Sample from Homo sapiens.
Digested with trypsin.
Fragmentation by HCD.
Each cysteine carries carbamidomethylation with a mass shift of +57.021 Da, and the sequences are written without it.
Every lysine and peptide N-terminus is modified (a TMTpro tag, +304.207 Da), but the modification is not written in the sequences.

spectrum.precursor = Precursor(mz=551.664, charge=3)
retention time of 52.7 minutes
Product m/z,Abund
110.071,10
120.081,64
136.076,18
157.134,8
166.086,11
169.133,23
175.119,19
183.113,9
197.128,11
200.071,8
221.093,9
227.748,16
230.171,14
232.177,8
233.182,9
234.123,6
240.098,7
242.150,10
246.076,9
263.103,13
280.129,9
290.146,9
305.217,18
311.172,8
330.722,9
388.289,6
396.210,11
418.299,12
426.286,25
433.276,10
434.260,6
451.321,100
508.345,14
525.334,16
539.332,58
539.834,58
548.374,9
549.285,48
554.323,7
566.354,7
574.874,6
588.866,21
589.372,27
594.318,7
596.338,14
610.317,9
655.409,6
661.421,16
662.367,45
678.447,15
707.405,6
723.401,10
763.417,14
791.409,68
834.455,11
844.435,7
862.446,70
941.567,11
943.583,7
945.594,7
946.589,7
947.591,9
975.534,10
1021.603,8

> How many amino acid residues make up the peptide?
9 residues long.

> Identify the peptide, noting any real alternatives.
EDLEALQVK 0.99

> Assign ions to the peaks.
intact tag 305.217, b1 434.260, y1 451.321, b2 549.285, y3-NH3 661.421, b3 662.367, y3 678.447, a4 763.417, b4 791.409, a5 834.455, b5-H2O 844.435, b5 862.446, b6 975.534

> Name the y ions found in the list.
y1 and y3.